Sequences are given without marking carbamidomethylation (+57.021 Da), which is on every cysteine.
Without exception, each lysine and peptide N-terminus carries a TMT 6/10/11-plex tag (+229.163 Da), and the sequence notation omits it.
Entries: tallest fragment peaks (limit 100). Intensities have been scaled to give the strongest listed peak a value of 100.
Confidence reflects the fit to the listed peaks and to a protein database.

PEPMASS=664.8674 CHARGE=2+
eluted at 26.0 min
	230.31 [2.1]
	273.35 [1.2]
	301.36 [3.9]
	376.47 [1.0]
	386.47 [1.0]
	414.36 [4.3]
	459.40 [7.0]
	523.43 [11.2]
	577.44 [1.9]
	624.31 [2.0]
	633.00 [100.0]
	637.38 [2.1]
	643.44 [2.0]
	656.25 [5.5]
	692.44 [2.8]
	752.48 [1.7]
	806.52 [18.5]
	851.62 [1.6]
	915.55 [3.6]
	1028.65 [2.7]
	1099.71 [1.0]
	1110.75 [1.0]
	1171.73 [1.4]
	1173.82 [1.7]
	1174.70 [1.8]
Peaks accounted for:
y2 +M(+15.99)K 523.43
y3 +N 637.38
y5 +YN(+0.98) 915.55
y6 +I 1028.65
b1 +A 301.36
b2 +I 414.36
b3 +Y 577.44
b4 +N(+0.98) 692.44
b5 +N 806.52
a1 273.35
Best match: AIYN(+0.98)NM(+15.99)K [strong]
Chemical formula: C53[13C]8H99N11[15N]2O17S; Calculated monoisotopic mass: 1327.7212 Da; Precursor error: -0.7 ppm; Intensity explained: 28%; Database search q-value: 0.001; Neutral mass: 1327.720 Da

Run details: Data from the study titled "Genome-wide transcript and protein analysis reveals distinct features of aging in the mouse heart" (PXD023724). Taxon: Mus musculus. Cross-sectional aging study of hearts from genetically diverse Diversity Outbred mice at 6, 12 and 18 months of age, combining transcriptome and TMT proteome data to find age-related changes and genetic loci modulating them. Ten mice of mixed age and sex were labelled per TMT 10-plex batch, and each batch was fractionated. Recorded for this sample: strain: Diversity Outbred; material: heart; mixed in run: 10 mice of ages 6, 12 and 18 months, both sexes. Digested with trypsin. Instrument and fragmentation method: Orbitrap Fusion, CID. Fragment masses are of low resolution, good to about 0.5 m/z.